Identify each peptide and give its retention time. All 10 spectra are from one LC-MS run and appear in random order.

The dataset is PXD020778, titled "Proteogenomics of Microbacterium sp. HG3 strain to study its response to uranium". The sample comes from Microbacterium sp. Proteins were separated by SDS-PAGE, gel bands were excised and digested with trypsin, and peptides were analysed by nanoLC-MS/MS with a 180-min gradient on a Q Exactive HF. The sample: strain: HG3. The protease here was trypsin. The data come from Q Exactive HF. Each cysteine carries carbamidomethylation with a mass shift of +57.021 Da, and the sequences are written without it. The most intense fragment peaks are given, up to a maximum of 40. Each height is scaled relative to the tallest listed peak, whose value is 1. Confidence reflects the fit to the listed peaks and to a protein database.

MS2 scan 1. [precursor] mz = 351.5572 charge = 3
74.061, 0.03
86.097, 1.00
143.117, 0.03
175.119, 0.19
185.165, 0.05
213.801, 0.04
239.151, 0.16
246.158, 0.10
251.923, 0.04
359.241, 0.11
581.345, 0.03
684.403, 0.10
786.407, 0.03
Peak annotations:
175.12: y1 +R
246.16: y2 +A
359.24: y3 +I
684.40: y6 +PID
185.17: a2
86.10: immonium L/I
Ranked matches:
- IVRPIDIAR	secure, 99%
Retention time: 28.5 min

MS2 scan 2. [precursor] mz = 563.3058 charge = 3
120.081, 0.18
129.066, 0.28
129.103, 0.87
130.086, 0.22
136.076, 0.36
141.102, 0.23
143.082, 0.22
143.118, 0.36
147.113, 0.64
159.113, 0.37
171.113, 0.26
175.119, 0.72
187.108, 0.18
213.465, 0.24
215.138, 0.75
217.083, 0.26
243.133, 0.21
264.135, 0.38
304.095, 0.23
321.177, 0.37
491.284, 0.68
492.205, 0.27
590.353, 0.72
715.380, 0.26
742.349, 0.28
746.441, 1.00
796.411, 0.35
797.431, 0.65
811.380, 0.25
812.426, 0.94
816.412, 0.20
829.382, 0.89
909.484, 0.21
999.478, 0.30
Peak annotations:
147.11: y1 +K
321.18: y3 +SS
491.28: y5 +GI
590.35: y6 +V
746.44: y8 +GV
129.07: b2 +AG
742.35: b7
829.38: b8 +S
999.48: b10 +IG
129.10: y1-H2O
130.09: y1-NH3
Ranked matches:
- AGRVDQDSIGVVGISSK	secure, 99%
Retention time: 36.5 min

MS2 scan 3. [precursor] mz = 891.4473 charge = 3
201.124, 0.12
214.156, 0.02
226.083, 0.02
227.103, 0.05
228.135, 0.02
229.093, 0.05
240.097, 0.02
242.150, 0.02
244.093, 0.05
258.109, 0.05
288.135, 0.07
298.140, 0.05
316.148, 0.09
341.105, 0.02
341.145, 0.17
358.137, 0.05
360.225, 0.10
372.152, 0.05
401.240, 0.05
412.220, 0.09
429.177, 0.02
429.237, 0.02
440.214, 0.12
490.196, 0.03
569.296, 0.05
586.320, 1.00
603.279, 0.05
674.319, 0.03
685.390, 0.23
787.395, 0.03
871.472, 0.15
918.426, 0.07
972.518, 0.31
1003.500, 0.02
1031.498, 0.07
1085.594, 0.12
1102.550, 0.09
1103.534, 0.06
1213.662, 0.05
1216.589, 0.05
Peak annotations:
360.23: y3 +NVK
586.32: y5 +PE
685.39: y6 +V
871.47: y7 +W
972.52: y8 +T
1085.59: y9 +I
1213.66: y10 +Q
201.12: b2 +VT
316.15: b3 +D
429.24: b4 +I
787.40: b7 +KDD
918.43: b8 +M
1031.50: b9 +L
1102.55: b10 +A
1216.59: b11 +N
569.30: y5-NH3
298.14: b3-H2O
401.24: a4
214.16: QI-CO internal
226.08: NE-H2O internal
227.10: PE internal
229.09: NN internal
240.10: EQ-H2O internal
242.15: QI internal
244.09: NE internal
258.11: EQ internal
288.14: TW internal
341.15: PEN internal
358.14: NNE internal
372.15: NEQ internal
429.18: ANNE internal
440.21: VPEN internal
490.20: KDDM internal
Ranked matches:
- VTDIKDDMLANNEQITWVPENVK	secure, 99%
Retention time: 76.6 min

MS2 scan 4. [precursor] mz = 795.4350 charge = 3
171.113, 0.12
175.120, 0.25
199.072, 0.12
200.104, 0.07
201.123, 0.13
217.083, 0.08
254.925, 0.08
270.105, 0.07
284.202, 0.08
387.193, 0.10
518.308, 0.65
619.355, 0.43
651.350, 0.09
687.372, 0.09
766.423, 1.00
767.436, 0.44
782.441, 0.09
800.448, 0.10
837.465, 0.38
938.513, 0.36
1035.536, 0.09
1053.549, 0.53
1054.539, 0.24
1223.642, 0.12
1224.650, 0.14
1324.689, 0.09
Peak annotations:
175.12: y1 +R
518.31: y4 +PVF
619.36: y5 +T
766.42: y6 +F
837.47: y7 +A
938.51: y8 +T
1053.55: y9 +D
1223.64: y11 +GI
1324.69: y12 +T
201.12: b2 +LS
687.37: b8
800.45: b9 +L
1035.54: y9-H2O
782.44: b9-H2O
171.11: AV internal
199.07: DT-H2O internal
200.10: GAA internal
217.08: DT internal
1224.65: y11 13C
Ranked matches:
- LSSTGAAVLLFTGIDTAFTPVFR	secure, 99%
Retention time: 137.2 min

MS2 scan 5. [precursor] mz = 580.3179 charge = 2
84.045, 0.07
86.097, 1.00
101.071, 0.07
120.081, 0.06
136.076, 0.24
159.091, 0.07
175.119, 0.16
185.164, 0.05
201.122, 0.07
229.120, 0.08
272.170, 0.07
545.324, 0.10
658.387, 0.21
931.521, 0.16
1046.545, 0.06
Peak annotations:
175.12: y1 +R
545.32: y4 +WAI
931.52: y7 +SWL
1046.55: y8 +D
229.12: b2 +ID
201.12: a2
86.10: immonium L/I
159.09: immonium W
Ranked matches:
- IDSWLWAIR	secure, 99%
Retention time: 94.8 min

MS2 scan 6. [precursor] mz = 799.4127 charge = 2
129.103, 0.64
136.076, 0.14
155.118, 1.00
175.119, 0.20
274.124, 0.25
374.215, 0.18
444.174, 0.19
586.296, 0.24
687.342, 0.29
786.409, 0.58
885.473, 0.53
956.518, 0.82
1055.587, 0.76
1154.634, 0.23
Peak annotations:
175.12: y1 +R
374.22: y3 +QA
586.30: y5 +PD
687.34: y6 +T
786.41: y7 +V
885.47: y8 +V
956.52: y9 +A
1055.59: y10 +V
444.17: b5
Ranked matches:
- GADAEVVAVVTPDQAR	secure, 99%
Retention time: 52.2 min

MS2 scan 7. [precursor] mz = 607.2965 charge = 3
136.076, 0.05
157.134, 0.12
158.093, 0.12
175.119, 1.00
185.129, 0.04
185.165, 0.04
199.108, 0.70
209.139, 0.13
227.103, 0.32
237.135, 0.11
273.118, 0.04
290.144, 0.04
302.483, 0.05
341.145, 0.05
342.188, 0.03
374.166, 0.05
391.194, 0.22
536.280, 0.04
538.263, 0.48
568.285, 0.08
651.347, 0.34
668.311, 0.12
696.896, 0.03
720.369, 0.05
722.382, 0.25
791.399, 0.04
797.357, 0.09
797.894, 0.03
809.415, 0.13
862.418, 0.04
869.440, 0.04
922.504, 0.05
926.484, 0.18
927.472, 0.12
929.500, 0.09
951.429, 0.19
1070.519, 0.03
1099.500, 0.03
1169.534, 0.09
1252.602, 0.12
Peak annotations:
175.12: y1 +R
290.14: y2 +D
391.19: y3 +T
538.26: y4 +F
651.35: y5 +L
722.38: y6 +A
1252.60: y11
227.10: b2 +PE
341.15: b3 +N
568.29: b5 +AR
951.43: b9
1169.53: b11 +FA
158.09: y1-NH3
273.12: y2-NH3
374.17: y3-NH3
199.11: a2
157.13: AL-CO internal
185.13: AL internal
342.19: NAR internal
Ranked matches:
- PENARPNDGFALFTDR	secure, 99%
Retention time: 56.4 min

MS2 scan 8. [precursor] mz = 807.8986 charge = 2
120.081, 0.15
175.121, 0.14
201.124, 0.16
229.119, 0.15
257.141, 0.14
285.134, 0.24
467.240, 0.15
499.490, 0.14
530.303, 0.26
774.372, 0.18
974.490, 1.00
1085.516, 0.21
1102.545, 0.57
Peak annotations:
175.12: y1 +R
530.30: y4 +LQN
774.37: y6 +ED
974.49: y8 +SL
1102.55: y9 +Q
229.12: b2 +EV
1085.52: y9-NH3
201.12: a2
257.14: FH-CO internal
285.13: FH internal
120.08: immonium F
Ranked matches:
- EVFHQSLEDLQNR	secure, 99%
Retention time: 41.9 min

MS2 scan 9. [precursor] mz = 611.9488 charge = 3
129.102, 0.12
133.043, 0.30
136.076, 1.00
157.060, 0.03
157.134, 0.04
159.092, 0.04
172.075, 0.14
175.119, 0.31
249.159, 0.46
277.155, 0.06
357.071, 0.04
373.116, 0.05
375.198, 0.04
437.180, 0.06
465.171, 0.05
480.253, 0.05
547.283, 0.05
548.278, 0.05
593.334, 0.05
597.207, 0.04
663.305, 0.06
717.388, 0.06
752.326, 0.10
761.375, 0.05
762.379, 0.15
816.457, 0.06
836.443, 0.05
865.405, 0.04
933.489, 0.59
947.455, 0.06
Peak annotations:
175.12: y1 +R
480.25: y4 +AAY
593.33: y5 +L
836.44: y7 +GW
933.49: y8 +P
277.16: b2 +YL
437.18: b3 +C
762.38: y6-NH3
249.16: a2
373.12: CPD internal
465.17: PDDH internal
133.04: immonium C(cam)
136.08: immonium Y
159.09: immonium W
Ranked matches:
- YLCPDDHPGWLAAYR	secure, 99%
Retention time: 61.0 min

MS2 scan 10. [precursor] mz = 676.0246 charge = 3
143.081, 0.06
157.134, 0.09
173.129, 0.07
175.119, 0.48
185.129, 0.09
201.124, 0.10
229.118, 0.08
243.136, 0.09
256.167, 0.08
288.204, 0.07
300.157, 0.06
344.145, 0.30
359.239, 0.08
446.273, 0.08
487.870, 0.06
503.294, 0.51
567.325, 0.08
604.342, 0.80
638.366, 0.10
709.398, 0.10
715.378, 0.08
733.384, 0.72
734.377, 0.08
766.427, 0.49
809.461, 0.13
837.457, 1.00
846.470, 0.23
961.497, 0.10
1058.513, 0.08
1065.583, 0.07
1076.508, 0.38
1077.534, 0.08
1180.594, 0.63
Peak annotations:
175.12: y1 +R
288.20: y2 +L
359.24: y3 +A
446.27: y4 +S
503.29: y5 +G
604.34: y6 +T
733.38: y7 +E
846.47: y8 +L
961.50: y9 +D
567.33: b5
638.37: b6 +A
709.40: b7 +A
766.43: b8 +G
837.46: b9 +A
1065.58: b11 +LD
1180.59: b12 +D
715.38: y7-H2O
1058.51: y10-H2O
809.46: a9
143.08: AA internal
157.13: LA-CO internal
185.13: LA internal
201.12: LD-CO internal
229.12: LD internal
243.14: LE internal
300.16: ALD internal
344.15: LDD internal
Ranked matches:
- RPLAEAAGALDDLETGSALR	secure, 99%
Retention time: 68.9 min